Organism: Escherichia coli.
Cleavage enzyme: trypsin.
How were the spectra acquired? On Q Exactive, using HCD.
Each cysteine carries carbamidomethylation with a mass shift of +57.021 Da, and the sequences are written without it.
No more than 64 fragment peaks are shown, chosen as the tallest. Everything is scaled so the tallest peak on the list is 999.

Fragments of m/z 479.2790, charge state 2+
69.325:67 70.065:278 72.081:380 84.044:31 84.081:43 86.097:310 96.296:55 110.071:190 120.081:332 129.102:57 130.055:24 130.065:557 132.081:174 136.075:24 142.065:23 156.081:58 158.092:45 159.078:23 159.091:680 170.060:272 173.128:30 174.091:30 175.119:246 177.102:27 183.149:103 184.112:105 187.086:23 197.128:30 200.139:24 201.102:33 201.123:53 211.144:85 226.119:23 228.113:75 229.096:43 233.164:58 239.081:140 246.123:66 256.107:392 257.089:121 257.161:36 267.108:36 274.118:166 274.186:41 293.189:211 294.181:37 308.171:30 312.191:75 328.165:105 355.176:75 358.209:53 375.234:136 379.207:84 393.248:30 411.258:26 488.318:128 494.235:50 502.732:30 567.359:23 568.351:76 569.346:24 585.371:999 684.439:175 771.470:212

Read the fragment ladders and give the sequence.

The precursor ion (m/z 479.2790, charge 2+) has a neutral mass of 956.543 Da.

y-ion ladder, read starting at the C-terminus, from H2O plus a proton (19.018):
y1 175.119: +156.101 = R
y2 274.186: +99.067 = V
y3 375.234: +101.048 = T
y4 488.318: +113.084 = L/I
y5 585.371: +97.053 = P
y6 684.439: +99.068 = V
y7 771.470: +87.031 = S
Difference between MH+ and the last y ion: 186.08 = W

So the match is WSVPLTVR, and its mass works out to 956.544 Da. Telling L from I takes more than these masses.

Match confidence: 99%
Fragment assignments: 70.065 (immonium P), 72.081 (immonium V), 86.097 (immonium L/I), 158.092 (y1-NH3+), 159.091 (immonium W), 173.128 (internal TV-CO), 175.119 (y1+), 183.149 (internal PL-CO), 197.128 (internal VP), 201.123 (internal TV), 211.144 (internal PL), 246.123 (a2+), 256.107 (b2-H2O+), 257.161 (y2-NH3+), 274.118 (b2+), 274.186 (y2+), 293.189 (y5++), 294.181 (internal PLT-H2O), 312.191 (internal PLT), 355.176 (b3-H2O+), 358.209 (y3-NH3+), 375.234 (y3+), 411.258 (internal VPLT), 488.318 (y4+), 567.359 (y5-H2O+), 585.371 (y5+), 684.439 (y6+), 771.470 (y7+)